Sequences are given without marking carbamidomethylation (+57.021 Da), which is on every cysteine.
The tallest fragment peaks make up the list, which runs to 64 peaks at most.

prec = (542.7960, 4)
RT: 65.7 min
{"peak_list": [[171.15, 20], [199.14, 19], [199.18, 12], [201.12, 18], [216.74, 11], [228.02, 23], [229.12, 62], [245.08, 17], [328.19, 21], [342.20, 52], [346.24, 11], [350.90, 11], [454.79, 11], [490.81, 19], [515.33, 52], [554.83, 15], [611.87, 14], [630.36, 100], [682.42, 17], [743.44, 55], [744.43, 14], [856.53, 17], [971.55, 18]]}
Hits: {"VVEFVDEEIEALQHAIAKK": 0.90}
Error: +1.1 ppm | Backbone bonds with an ion: 5 of 18 | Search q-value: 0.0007 | Neutral mass: 2167.155 Da
Ions assigned: 171.15: a2; 199.14: b2; 328.19: b3; 346.24: y3; 454.79: y8^2+; 554.83: y10^2+

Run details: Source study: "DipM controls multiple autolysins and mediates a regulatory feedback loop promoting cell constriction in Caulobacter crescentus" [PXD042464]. Sample from Caulobacter vibrioides. Sample details: strain: NA1000 derivative; material: cells; extract: anti-FLAG co-immunoprecipitation after formaldehyde crosslinking. The protease here was trypsin. Note that the data were acquired on Q Exactive Plus with HCD fragmentation.